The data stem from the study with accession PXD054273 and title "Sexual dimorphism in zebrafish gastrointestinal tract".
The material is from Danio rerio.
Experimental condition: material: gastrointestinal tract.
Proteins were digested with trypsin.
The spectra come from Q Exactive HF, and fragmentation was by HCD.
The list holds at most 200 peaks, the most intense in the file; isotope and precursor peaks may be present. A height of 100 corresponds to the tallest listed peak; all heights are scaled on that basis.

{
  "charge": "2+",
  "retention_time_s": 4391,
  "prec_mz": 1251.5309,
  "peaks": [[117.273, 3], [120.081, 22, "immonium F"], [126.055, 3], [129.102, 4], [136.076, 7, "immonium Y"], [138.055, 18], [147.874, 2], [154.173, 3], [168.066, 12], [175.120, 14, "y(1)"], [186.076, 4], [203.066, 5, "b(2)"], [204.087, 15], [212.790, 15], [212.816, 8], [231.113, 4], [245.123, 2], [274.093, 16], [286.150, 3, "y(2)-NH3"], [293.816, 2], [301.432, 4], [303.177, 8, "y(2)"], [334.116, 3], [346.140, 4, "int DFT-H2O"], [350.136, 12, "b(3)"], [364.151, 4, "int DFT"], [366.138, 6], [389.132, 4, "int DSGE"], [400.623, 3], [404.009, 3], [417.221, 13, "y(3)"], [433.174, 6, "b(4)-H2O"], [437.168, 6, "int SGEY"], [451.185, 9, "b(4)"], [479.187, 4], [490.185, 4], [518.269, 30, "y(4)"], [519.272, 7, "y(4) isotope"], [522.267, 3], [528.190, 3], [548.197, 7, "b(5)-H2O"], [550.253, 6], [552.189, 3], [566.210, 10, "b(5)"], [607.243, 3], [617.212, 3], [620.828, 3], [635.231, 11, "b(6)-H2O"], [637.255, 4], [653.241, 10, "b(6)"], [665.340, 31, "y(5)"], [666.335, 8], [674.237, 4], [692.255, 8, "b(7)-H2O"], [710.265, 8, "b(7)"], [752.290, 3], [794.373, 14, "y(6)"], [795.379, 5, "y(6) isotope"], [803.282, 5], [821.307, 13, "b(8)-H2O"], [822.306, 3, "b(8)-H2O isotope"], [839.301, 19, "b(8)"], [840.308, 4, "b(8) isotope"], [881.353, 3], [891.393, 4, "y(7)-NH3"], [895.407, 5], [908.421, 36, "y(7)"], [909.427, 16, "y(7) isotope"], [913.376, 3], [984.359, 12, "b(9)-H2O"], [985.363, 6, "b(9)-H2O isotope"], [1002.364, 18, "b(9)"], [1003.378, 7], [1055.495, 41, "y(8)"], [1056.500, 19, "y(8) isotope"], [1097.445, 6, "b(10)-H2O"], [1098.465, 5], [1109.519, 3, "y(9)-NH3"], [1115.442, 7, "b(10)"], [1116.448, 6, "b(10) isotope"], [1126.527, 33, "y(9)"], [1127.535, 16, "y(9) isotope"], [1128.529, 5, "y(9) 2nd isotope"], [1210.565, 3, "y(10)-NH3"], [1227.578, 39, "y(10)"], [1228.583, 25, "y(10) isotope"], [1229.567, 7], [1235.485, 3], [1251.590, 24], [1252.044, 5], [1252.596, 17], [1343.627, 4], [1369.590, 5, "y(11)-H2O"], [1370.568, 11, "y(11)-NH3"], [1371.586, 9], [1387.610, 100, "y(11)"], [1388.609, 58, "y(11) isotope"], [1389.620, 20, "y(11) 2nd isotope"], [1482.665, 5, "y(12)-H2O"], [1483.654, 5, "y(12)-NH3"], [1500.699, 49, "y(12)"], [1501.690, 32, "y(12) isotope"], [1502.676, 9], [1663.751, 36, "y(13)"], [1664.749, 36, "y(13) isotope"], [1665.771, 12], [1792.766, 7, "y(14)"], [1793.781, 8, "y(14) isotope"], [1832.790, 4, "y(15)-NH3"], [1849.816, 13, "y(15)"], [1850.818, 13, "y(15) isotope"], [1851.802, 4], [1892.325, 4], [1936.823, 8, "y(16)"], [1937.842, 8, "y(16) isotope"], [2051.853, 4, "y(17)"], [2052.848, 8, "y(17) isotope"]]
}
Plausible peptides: {"SDFTDSGEYIC(cam)TAFNEFTNQR": "high, 99%"}
Calculated mass: 2501.0441 Da
Precursor error: +1.2 ppm
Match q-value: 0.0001
Protein match: Cell adhesion molecule CEACAM6-like isoform X1 (si:dkey-11o1.3, A0AC58HJ93)
Location: 270-290
Taxon: Danio rerio
Observed mass: 2501.047 Da
Order taken from the database: S1-D2